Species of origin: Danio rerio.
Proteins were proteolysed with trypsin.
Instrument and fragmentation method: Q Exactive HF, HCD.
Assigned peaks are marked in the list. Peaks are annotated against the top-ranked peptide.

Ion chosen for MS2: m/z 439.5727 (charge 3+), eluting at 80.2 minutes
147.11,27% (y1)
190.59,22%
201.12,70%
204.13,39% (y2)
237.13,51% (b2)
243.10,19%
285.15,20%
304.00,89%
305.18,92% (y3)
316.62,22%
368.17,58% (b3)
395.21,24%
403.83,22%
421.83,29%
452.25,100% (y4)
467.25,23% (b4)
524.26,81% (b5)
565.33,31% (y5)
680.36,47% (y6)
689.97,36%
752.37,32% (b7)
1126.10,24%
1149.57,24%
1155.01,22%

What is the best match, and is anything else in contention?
{"VHMVGIDIFTGK": "confident"}

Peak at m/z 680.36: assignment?
m/z 680.36 = y6; the last 6 residues (DIFTGK), charge 1+.

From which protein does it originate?
Eukaryotic translation initiation factor 5A-2 isoform X1 (eif5a2, A0AC58GMW1), residues 57 to 68.